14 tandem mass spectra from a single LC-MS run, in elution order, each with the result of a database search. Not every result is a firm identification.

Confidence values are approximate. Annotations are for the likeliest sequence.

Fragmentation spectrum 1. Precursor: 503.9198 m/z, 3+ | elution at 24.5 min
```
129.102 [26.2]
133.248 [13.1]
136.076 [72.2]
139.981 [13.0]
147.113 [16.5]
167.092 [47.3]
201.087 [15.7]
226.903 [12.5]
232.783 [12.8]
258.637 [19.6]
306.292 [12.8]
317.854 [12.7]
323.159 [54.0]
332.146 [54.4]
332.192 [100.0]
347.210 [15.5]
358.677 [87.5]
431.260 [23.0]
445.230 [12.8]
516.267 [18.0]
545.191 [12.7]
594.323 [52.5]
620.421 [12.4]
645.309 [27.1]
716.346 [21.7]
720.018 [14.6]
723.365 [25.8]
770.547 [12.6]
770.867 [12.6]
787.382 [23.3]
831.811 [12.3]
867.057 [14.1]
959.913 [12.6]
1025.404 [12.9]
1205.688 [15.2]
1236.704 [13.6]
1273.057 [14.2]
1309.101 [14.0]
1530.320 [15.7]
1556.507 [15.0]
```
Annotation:
mz,ion
147.113,y1 +K
332.192,y3 +GQ
431.260,y4 +V
594.323,y5 +Y
723.365,y6 +E
332.146,b2 +HH(+57.02)
445.230,b3 +L
516.267,b4 +A
258.637,b4^2
645.309,b5 +E
323.159,b5^2
716.346,b6 +A
358.677,b6^2
787.382,b7 +A
129.102,y1-H2O
201.087,AE internal
136.076,immonium Y
Sequence: HH(+57.02)LAEAAEYVGQK - 0.25; (+57.02)-HHLAEAAEYVGQK - 0.25; H(+57.02)HLAEAAEYVGQK - 0.20; other - 0.30
The site of the modification is ambiguous.
Measured neutral mass: 1508.738 Da

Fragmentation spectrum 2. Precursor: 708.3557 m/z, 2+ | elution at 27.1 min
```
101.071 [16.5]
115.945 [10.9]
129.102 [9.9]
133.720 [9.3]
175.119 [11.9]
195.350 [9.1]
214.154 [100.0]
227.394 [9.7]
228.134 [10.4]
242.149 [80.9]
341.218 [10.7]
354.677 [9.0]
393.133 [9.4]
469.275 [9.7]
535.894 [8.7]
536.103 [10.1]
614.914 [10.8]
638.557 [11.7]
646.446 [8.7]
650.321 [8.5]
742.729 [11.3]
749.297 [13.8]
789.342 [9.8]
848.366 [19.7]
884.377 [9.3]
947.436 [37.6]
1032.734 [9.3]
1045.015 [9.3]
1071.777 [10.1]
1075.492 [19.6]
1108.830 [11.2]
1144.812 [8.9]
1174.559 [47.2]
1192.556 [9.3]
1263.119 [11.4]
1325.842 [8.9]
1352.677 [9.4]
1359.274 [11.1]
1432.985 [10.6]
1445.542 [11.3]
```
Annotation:
mz,ion
175.119,y1 +R
749.297,y6
848.366,y7 +V
947.436,y8 +V
1075.492,y9 +Q
1174.559,y10 +V
242.149,b2 +(+57.02)-AL
341.218,b3 +V
469.275,b4 +Q
101.071,a1
214.154,a2
228.134,VQ internal
Sequence: (+57.02)-ALVQVVNC(+57.02)NGER - 0.65; other - 0.35
Measured neutral mass: 1414.697 Da

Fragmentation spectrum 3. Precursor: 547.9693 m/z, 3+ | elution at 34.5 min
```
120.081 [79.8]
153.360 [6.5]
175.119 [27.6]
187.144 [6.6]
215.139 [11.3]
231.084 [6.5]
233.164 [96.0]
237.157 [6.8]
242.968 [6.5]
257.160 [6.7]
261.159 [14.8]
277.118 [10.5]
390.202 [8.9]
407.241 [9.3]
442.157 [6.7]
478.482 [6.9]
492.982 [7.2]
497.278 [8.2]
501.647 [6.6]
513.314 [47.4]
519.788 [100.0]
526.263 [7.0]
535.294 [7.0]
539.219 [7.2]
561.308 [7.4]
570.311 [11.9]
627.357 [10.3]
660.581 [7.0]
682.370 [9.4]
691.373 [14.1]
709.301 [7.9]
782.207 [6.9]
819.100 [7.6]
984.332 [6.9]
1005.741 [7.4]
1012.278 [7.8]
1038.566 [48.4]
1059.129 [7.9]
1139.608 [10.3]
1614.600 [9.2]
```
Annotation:
mz,ion
175.119,y1 +R
513.314,y4 +PQL
257.160,y4^2
627.357,y5 +N
1038.566,y8 +PEK(+57.02)
519.788,y8^2
1139.608,y9 +T
570.311,y9^2
691.373,y11^2 +EI
261.159,b2 +LF
390.202,b3 +E
561.308,y9-H2O^2
682.370,y11-H2O^2
233.164,a2
187.144,IT-CO internal
215.139,IT internal
277.118,FE internal
526.263,PEK(+57.02)N internal
120.081,immonium F
Sequence: LFEITPEK(+57.02)NPQLR - 0.50; LFEITPE(+57.02)KNPQLR - 0.20; other - 0.30
The site of the modification is ambiguous.
Measured neutral mass: 1640.886 Da

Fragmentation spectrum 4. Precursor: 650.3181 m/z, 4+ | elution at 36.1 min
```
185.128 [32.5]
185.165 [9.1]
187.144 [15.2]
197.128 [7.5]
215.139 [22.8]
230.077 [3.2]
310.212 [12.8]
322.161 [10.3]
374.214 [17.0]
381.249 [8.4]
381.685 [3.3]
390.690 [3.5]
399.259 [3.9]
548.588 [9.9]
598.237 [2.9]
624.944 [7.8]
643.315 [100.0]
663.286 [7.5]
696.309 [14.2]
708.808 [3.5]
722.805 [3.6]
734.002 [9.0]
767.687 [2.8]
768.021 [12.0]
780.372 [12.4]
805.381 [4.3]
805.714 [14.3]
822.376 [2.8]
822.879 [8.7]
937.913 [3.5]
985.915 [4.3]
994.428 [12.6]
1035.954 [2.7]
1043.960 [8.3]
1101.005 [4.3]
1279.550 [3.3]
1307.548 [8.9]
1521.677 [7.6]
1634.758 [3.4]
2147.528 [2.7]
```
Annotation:
mz,ion
374.214,y3 +AQR
643.315,y6 +PGD
322.161,y6^2
780.372,y7 +H
390.690,y7^2
822.376,y14^2
548.588,y14^3
624.944,y16^3 +ND
994.428,y17^2 +N(+0.98)
663.286,y17^3
1043.960,y18^2 +V
696.309,y18^3
734.002,y19^3 +L
767.687,y20^3 +T
805.381,y21^3 +L
185.128,b2 +AI
399.259,b4 +LT
381.685,y7-H2O^2
985.915,y17-NH3^2
381.249,b4-H2O
187.144,LT-CO internal
197.128,LT-H2O internal
215.139,LT internal
230.077,N(+0.98)N internal
Sequence: AILTLVN(+0.98)NDDRDSYNLHPGDAQR - 0.35; AILTLVNN(+0.98)DDRDSYNLHPGDAQR - 0.30; AILTLVNNDDRDSYN(+0.98)LHPGDAQR - 0.20; other - 0.15
The site of the modification is ambiguous.
Measured neutral mass: 2597.243 Da

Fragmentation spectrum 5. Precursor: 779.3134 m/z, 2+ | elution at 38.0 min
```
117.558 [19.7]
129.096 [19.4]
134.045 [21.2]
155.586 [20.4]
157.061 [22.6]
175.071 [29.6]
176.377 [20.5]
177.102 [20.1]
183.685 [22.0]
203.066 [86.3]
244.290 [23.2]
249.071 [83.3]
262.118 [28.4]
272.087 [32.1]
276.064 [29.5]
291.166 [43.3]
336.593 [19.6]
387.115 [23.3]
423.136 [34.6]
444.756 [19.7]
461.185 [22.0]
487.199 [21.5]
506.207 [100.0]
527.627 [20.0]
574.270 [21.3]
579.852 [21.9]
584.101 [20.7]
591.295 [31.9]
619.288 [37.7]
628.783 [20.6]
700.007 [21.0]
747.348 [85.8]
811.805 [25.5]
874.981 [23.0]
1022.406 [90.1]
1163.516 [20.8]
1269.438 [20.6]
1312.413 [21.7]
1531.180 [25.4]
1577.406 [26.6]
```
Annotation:
mz,ion
134.045,y1 +D
249.071,y2 +D
423.136,y4 +SS
262.118,b2 +(+57.02)-FG
506.207,b4 +PM(+15.99)
619.288,b5 +I
747.348,b6 +Q
1022.406,b8 +C(+57.02)D
177.102,a1
591.295,a5
Sequence: (+57.02)-FGPM(+15.99)IQC(+57.02)DLSSDD - 0.75; other - 0.25
Measured neutral mass: 1556.612 Da

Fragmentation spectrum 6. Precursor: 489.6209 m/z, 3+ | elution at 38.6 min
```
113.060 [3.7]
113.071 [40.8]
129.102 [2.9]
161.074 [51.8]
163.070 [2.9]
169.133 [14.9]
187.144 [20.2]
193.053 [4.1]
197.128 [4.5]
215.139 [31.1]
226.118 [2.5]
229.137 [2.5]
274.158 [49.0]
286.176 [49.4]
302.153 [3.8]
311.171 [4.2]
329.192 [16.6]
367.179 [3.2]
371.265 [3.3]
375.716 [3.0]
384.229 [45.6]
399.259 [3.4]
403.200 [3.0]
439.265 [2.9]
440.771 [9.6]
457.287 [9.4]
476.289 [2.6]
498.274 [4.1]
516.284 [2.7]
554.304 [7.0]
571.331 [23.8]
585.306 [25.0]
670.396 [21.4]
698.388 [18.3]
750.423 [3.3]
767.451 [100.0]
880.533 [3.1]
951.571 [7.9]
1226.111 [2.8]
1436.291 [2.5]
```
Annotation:
mz,ion
329.192,y3 +PGR
457.287,y4 +K
571.331,y5 +N
670.396,y6 +V
767.451,y7 +P
384.229,y7^2
880.533,y8 +I
440.771,y8^2
951.571,y9 +A
476.289,y9^2
302.153,b2 +(+57.02)-MI
403.200,b3 +T
516.284,b4 +L
554.304,y5-NH3
750.423,y7-NH3
375.716,y7-NH3^2
498.274,b4-H2O
161.074,a1
274.158,a2
169.133,PV-CO internal
187.144,IT-CO internal
197.128,PV internal
215.139,IT internal
286.176,TLA internal
311.171,PVN internal
399.259,ITLA internal
439.265,PVNK internal
Sequence: (+57.02)-MITLAIPVNKPGR - 0.70; other - 0.30
Measured neutral mass: 1465.841 Da

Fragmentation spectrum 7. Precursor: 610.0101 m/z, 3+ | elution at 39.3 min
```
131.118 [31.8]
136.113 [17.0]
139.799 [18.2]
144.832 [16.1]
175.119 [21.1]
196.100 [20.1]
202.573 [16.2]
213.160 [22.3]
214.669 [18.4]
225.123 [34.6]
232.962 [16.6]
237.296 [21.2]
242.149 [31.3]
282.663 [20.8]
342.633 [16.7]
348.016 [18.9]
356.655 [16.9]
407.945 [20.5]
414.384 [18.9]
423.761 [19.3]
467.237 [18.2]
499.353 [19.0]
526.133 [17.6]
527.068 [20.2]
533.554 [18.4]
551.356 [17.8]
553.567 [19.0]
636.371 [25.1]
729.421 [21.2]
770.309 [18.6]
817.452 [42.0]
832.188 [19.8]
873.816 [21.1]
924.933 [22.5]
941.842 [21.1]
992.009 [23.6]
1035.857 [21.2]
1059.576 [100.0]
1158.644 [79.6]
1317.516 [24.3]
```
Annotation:
mz,ion
175.119,y1 +R
817.452,y6
1059.576,y8 +EI
1158.644,y9 +V
636.371,y10^2 +I
729.421,y12^2 +SV
242.149,b2 +LQ
225.123,b2-NH3
Sequence: LQESVIVEISK(+57.02)EQIR - 0.50; LQESVIVEISKE(+57.02)QIR - 0.20; other - 0.30
The site of the modification is ambiguous.
Measured neutral mass: 1827.008 Da

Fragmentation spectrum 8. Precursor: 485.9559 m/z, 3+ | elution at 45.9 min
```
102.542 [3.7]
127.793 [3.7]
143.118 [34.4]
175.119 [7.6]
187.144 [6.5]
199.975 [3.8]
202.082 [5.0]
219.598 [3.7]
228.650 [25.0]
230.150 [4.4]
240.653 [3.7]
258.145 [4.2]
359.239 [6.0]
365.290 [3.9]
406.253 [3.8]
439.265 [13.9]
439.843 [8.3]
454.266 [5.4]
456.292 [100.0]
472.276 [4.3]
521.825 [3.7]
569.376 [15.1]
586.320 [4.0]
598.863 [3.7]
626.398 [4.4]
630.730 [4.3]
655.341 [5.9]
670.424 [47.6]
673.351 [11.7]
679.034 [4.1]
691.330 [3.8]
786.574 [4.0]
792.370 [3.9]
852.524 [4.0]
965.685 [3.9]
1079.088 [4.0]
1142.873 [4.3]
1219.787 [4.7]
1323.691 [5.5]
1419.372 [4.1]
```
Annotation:
mz,ion
175.119,y1 +R
359.239,y3 +AL
456.292,y4 +P
228.650,y4^2
569.376,y5 +L
670.424,y6 +T
258.145,b2 +(+57.02)-IS
472.276,b4 +TL
586.320,b5 +N
673.351,b6 +S
439.265,y4-NH3
852.524,y8-H2O
454.266,b4-H2O
655.341,b6-H2O
143.118,a1
230.150,a2
202.082,NS internal
Sequence: (+57.02)-ISTLNSLTLPALR - 0.75; other - 0.25
Measured neutral mass: 1454.846 Da

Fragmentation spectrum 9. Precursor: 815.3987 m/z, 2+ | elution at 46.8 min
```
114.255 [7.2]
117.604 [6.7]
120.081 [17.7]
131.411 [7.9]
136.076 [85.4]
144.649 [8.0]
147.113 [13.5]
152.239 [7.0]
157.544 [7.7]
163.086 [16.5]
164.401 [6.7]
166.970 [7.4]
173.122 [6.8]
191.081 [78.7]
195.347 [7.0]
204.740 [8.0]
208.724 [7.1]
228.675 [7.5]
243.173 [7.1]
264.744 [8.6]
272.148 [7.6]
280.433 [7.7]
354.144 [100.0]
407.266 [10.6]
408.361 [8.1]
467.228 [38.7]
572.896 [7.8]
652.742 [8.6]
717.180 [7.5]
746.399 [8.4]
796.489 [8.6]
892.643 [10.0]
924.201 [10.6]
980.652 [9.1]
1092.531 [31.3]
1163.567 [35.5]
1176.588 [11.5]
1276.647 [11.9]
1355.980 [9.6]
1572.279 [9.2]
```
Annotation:
mz,ion
147.113,y1 +K
407.266,y3 +FL
1092.531,y9
1163.567,y10 +A
1276.647,y11 +L
191.081,b1 +(+43.01)-F
354.144,b2 +Y
467.228,b3 +L
243.173,y2-NH3
163.086,a1
120.081,immonium F
136.076,immonium Y
Sequence: (+43.01)-FYLAGNQEQEFLK - 0.90
Theoretical neutral mass: 1628.7835 Da | Share of listed intensity explained: 66% | Measured neutral mass: 1628.783 Da

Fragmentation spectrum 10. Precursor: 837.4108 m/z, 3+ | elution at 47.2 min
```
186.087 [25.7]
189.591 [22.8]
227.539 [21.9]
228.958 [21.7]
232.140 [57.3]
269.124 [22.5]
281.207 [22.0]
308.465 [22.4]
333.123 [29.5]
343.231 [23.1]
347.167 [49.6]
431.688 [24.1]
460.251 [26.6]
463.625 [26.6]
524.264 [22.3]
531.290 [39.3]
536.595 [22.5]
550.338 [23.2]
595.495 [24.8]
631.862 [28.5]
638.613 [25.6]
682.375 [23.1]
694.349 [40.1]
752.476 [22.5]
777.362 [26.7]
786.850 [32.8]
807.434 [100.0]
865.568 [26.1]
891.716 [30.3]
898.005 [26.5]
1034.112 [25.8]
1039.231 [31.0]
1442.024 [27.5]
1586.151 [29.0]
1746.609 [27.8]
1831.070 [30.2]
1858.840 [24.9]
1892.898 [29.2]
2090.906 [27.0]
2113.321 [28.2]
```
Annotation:
mz,ion
232.140,y2 +GR
347.167,y3 +N(+0.98)
460.251,y4 +L
531.290,y5 +A
694.349,y6 +Y
807.434,y7 +I
186.087,b2 +NA
333.123,b3 +M(+15.99)
269.124,b3-CH4SO
786.850,b14-H2O^2
Sequence: NAM(+15.99)FVPHYNLN(+0.98)ANSIIYALN(+0.98)GR - 0.30; NAM(+15.99)FVPHYN(+0.98)LNANSIIYALN(+0.98)GR - 0.25; NAM(+15.99)FVPHYNLNAN(+0.98)SIIYALN(+0.98)GR - 0.20; NAM(+15.99)FVPHYNLNANSIIYALN(+0.98)GR as its M+1 isotope - 0.10; other - 0.15
Measured neutral mass: 2509.211 Da

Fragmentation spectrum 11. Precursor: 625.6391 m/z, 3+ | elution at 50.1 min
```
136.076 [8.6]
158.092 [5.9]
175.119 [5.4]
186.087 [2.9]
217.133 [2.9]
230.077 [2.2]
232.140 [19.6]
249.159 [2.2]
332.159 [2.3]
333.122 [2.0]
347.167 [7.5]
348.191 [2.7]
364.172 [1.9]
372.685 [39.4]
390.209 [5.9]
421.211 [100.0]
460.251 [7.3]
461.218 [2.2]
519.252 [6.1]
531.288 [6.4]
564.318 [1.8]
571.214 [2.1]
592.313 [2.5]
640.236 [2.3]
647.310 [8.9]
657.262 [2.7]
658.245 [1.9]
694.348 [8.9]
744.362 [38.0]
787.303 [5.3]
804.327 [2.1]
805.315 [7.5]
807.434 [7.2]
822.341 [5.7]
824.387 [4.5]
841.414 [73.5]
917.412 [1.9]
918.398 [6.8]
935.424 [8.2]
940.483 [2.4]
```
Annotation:
mz,ion
175.119,y1 +R
390.209,y3 +SQ
519.252,y4 +E
647.310,y5 +Q
744.362,y6 +P
372.685,y6^2
841.414,y7 +P
421.211,y7^2
940.483,y8 +V
230.077,b2 +NN(+0.98)
822.341,b7
935.424,b8 +L
158.092,y1-NH3
364.172,y6-NH3^2
824.387,y7-NH3
592.313,y10-NH3^2
571.214,b5-NH3
657.262,b6-H2O
658.245,b6-NH3
804.327,b7-H2O
805.315,b7-NH3
917.412,b8-H2O
918.398,b8-NH3
332.159,PFS internal
348.191,SFL internal
Sequence: NN(+0.98)NPFSFLVPPQESQR - 0.85; N(+0.98)NNPFSFLVPPQESQR - 0.10
The site of the modification is ambiguous.
Theoretical neutral mass: 1873.8959 Da | Share of listed intensity explained: 80% | Measured neutral mass: 1873.895 Da

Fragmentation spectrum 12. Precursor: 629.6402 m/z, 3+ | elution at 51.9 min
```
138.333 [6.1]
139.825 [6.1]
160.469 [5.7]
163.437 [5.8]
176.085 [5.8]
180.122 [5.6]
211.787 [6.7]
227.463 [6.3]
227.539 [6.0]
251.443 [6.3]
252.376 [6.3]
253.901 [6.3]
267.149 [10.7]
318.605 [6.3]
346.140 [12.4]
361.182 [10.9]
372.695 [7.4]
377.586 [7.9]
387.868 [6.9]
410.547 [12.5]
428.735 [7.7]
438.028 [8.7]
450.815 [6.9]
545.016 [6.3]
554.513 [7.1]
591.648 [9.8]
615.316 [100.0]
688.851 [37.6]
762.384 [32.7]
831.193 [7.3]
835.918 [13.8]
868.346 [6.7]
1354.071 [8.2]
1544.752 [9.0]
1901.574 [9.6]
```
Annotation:
mz,ion
361.182,y2 +E(+57.02)R
428.735,y6^2
615.316,y9^2 +PFE
688.851,y10^2 +F
762.384,y11^2 +F
835.918,y12^2 +F
346.140,b3-H2O
Sequence: ESFFFPFELPREE(+57.02)R - 0.35; other - 0.65
Measured neutral mass: 1885.899 Da

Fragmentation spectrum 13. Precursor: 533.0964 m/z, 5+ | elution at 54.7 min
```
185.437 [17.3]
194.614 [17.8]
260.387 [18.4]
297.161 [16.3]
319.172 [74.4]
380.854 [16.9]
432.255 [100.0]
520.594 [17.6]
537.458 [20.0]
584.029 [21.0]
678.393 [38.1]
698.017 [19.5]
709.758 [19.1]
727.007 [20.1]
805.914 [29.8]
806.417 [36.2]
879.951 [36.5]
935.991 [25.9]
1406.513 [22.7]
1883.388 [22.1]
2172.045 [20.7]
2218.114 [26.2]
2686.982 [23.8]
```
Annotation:
mz,ion
319.172,y3 +SGR
432.255,y4 +L
678.393,y6 +FV
805.914,b15^2
935.991,b17^2 +FL
806.417,b15^2 isotope
Sequence: SKPNTILLPHHADADFLLFVLSGR - 0.60; other - 0.40
Measured neutral mass: 2660.446 Da

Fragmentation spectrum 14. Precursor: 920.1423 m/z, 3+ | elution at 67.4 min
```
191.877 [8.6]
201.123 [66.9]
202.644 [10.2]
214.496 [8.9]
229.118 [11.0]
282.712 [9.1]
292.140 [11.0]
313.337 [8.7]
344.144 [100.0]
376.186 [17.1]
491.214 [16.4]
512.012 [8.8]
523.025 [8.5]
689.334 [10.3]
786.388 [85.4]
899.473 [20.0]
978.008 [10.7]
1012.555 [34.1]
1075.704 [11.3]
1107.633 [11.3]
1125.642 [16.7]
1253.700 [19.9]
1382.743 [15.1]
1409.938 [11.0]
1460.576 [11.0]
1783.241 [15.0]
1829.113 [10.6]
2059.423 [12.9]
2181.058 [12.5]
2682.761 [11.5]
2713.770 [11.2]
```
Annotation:
mz,ion
689.334,y5
786.388,y6 +P
899.473,y7 +L
1012.555,y8 +L
1125.642,y9 +L
1253.700,y11 +GA
1382.743,y12 +E
978.008,y17^2
229.118,b2 +DL
344.144,b3 +D
1107.633,y9-H2O
201.123,a2
292.140,PH(+57.02) internal
376.186,DIF internal
Sequence: DLDIFLSIVDMNEGALLLPH(+57.02)FNSK - 0.35; other - 0.65
Measured neutral mass: 2757.405 Da

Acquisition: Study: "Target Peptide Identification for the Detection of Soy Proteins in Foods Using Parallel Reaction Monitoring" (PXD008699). Sample from Glycine max. Soy ingredients extracted in 50 mM Tris-HCl pH 8.6 with 6 M urea, 20 mM DTT, 1% PVPP; in-solution trypsin digestion, C18 spin column cleanup; LC-MS/MS top 10 data-dependent acquisition on Q Exactive Plus Orbitrap. Experimental condition: material: seed (soy ingredient); extract: Tris-HCl urea DTT PVPP buffer, tryptic digest. Proteins were subjected to digestion with trypsin. Dissociation method: HCD.